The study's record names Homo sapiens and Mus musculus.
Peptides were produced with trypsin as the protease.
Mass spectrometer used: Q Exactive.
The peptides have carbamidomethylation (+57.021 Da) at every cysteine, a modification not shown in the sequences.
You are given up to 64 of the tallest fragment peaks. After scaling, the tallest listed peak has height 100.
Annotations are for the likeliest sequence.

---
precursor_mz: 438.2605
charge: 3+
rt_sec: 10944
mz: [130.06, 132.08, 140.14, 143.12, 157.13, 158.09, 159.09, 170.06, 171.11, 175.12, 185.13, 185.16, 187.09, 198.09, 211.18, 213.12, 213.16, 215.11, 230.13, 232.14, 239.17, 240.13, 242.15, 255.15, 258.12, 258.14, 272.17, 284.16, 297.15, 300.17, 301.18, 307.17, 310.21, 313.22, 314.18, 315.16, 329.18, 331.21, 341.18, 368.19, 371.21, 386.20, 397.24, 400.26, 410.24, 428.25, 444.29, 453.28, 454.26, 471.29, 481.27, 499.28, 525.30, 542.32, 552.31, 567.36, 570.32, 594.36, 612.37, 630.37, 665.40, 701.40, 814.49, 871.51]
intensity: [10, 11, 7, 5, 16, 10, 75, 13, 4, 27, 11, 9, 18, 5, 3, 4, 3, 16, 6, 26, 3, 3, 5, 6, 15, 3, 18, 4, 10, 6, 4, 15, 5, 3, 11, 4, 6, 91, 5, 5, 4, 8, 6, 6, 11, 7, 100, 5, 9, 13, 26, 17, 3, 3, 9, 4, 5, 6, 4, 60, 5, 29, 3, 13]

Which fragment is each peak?
175.12: y1 | 232.14: y2 | 331.21: y3 | 444.29: y4 | 630.37: y5 | 701.40: y6 | 814.49: y7 | 871.51: y8 | 185.13: b2 | 329.18: b4 | 499.28: b6 | 612.37: b7 | 158.09: y1-NH3 | 215.11: y2-NH3 | 314.18: y3-NH3 | 307.17: y5-NH3++ | 481.27: b6-H2O | 594.36: b7-H2O | 665.40: b8-H2O | 157.13: a2 | 301.18: a4 | 471.29: a6 | 143.12: int(GL-CO) | 171.11: int(GL) | 185.16: int(IV-CO) | 213.16: int(IV) | 230.13: int(AW-CO) | 240.13: int(SGL-H2O) | 242.15: int(GLA) | 258.12: int(AW) | 258.14: int(SGL) | 272.17: int(WI-CO) | 300.17: int(WI) | 315.16: int(SGLG) | 371.21: int(LAW) | 159.09: immonium W

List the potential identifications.
IASGLGLAWIVGR 99%